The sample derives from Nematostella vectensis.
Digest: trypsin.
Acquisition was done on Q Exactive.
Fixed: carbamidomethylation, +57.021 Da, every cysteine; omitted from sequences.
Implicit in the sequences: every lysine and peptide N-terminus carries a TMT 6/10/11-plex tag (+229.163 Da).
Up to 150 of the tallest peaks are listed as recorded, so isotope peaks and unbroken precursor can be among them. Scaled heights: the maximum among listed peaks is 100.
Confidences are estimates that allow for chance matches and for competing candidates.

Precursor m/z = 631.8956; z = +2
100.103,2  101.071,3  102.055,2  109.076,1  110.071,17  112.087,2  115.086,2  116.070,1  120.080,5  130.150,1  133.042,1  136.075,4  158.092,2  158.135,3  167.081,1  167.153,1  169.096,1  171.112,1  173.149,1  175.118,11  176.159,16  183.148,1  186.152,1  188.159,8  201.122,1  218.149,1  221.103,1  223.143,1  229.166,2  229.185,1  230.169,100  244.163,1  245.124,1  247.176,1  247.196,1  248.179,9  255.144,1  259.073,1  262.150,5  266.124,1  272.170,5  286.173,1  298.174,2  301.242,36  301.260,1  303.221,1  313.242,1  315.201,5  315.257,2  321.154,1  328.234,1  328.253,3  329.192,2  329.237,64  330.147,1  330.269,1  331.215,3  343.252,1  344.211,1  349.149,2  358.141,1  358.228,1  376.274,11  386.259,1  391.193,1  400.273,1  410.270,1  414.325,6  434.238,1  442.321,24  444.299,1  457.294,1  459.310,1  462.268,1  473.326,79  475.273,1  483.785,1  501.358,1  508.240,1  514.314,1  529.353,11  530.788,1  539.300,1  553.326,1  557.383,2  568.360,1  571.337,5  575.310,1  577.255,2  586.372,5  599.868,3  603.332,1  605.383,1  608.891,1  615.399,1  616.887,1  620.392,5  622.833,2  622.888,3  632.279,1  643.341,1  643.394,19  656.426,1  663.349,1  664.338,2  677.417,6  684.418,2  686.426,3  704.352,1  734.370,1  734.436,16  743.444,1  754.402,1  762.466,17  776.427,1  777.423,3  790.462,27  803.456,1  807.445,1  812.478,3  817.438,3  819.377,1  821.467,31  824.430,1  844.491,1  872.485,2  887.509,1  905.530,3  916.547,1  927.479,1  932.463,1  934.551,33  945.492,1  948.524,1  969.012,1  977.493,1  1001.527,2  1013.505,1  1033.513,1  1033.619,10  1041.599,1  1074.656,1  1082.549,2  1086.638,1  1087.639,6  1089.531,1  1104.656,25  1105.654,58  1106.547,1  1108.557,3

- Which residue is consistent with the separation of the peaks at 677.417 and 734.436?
  The separation is 57.019, consistent with glycine (G) at residue mass 57.021.

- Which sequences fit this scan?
  1. VISGGFPK (0.99)

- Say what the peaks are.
  - 120.080: imm(F)
- 201.122: internal IS
- 230.169: intact tag
- 301.242: a1
- 329.237: b1
- 349.149: internal SGGF
- 376.274: y1
- 414.325: a2
- 442.321: b2
- 473.326: y2
- 501.358: a3
- 529.353: b3
- 568.360: b4-H2O
- 586.372: b4
- 615.399: a5
- 620.392: y3
- 622.888: prec-H2O(2+)
- 643.394: b5
- 677.417: y4
- 734.436: y5
- 762.466: a6
- 790.462: b6
- 803.456: y6-H2O
- 821.467: y6
- 887.509: b7
- 916.547: y7-H2O
- 934.551: y7

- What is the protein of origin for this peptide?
  Uncharacterized protein (NEMVEDRAFT_v1g105385, A7S5D2), residues 69 to 76.

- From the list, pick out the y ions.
  y1, y2, y3, y4, y5, y6 and y7.

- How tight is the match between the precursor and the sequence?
  The computed m/z is 631.8973; the error is therefore -2.7 ppm.

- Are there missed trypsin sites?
  No.